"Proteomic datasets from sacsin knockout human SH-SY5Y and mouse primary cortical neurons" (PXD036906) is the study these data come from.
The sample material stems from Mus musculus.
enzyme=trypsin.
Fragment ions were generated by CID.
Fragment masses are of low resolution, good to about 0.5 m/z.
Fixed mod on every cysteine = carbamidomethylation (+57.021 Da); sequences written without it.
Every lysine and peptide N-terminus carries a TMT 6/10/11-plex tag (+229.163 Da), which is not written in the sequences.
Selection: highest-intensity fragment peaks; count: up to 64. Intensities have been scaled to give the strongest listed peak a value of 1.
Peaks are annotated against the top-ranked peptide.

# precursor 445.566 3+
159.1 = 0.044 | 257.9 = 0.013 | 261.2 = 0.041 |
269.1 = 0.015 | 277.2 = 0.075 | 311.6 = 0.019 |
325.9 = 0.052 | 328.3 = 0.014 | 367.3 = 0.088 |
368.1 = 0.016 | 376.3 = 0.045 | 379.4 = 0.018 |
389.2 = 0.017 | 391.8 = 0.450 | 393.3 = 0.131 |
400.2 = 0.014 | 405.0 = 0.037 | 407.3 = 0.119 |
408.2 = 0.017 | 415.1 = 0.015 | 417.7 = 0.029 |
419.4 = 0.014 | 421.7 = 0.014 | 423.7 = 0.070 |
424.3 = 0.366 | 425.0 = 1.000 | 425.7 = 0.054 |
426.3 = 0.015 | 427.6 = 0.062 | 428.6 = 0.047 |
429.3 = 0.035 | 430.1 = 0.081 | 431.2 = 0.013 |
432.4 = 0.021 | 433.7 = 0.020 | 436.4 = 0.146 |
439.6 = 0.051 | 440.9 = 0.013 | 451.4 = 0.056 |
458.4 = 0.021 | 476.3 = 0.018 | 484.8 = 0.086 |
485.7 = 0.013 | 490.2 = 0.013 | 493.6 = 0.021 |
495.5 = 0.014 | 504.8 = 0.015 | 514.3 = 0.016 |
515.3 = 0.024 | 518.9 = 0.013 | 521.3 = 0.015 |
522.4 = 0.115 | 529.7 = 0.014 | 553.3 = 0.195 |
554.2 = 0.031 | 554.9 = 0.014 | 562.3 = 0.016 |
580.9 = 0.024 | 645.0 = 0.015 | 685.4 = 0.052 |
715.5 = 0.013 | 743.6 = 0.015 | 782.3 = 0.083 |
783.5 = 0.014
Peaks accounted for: 159.1 imm(W); 277.2 b2(2+); 325.9 b3(2+); 367.3 b1; 368.1 b1 M+1; 391.8 y6(2+); 407.3 b4(2+); 451.4 y3; 484.8 y7(2+); 522.4 y4; 553.3 b2; 554.2 b2 M+1; 580.9 b7(2+); 685.4 y5; 782.3 y6; 783.5 y6 M+1
Possible peptides:
* HWPYAFER | very high
Mods: only the fixed ones; Calculated monoisotopic mass: 1333.6770 Da; Source protein: Aldo-keto reductase family 1 member A1 (Akr1a1, Q9JII6); Position in protein: 113-120; Species: Mus musculus